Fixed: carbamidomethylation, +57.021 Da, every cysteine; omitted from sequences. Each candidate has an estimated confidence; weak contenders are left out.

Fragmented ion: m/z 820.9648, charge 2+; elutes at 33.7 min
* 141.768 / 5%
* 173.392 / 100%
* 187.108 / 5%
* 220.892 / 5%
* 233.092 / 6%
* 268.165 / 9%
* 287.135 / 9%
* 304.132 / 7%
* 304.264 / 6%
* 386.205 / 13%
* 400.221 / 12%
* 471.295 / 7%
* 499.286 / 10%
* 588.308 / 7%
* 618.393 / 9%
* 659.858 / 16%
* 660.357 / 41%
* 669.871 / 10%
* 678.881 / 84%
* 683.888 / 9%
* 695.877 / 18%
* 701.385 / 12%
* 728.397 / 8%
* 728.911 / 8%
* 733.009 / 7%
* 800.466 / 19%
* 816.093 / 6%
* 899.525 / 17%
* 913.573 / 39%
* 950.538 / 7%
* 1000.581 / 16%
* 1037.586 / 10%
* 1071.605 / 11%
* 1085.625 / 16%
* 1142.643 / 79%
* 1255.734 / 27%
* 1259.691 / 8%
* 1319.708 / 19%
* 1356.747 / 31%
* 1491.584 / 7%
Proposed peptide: VSAQLGGDPVVLSASLK
Certainty: 0.90
Could also be: none
Monoisotopic mass: 1639.9145 Da
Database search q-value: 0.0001
Protein: Ribosome-binding ATPase YchF (ychF, A0A0D8FXZ4)
Location: 218-234
Species: Ferrimicrobium acidiphilum
Measured neutral mass: 1639.915 Da
Fragment ions: 187.108 is b2 | 287.135 is internal-SAQ | 386.205 is b4 | 400.221 is internal-SAQL | 471.295 is a5 | 499.286 is b5 | 618.393 is y6 | 683.888 is y14-NH3²⁺ | 913.573 is y9 | 1085.625 is y11 | 1142.643 is y12 | 1255.734 is y13
Further peaks fit a co-eluting peptide: VSVPSTATVVINVAER/2 at m/z 821.46, with 588.308 is y5 | 800.466 is y7 | 1000.581 is y9 | 1259.691 is y12 | 1356.747 is y13

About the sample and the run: Source species: Ferrimicrobium acidiphilum DSM 19497. Recorded for this sample: run type: fraction series; strain: DSM 19497; material: cells; fraction: basic reverse phase fraction 10. Protein cleavage by trypsin. Fragmentation: HCD; instrument: Orbitrap Fusion.